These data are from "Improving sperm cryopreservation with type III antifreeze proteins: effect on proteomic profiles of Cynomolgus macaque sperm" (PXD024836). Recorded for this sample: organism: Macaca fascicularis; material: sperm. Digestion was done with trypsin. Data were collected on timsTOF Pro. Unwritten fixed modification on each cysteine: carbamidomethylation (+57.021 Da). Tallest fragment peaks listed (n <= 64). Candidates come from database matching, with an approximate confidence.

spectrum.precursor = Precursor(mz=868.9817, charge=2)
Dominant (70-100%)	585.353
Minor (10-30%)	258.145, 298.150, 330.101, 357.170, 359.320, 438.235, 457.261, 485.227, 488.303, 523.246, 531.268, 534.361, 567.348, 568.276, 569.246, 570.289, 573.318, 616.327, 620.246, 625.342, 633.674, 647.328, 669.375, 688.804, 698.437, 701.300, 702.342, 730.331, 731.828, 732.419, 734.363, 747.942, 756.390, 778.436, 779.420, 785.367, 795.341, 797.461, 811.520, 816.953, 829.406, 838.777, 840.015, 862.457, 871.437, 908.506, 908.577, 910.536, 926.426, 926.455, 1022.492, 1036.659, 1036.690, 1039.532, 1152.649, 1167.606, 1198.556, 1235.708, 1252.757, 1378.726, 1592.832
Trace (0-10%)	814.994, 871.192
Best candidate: NELQTDKPIIPLVEK
How sure: confident, 99%
Mods: none
Chemical formula: C78H133N19O25
Intensity explained: 42%
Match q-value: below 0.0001
Observed mass: 1735.949 Da
Ions assigned:
488.303	y4
585.353	y5 +P
698.437	y6 +I
811.520	y7 +I
908.577	y8 +P
1036.690	y9 +K
1252.757	y11 +TD
357.170	b3 +NEL
485.227	b4 +Q
701.300	b6 +TD
829.406	b7 +K
926.455	b8 +P
1039.532	b9 +I
1152.649	b10 +I
625.342	b11^2 +P
258.145	y2-H2O
567.348	y5-H2O
1235.708	y11-NH3
568.276	b5-H2O
569.246	b5-NH3
1022.492	b9-NH3
616.327	b11-H2O^2
534.361	internal PIIPL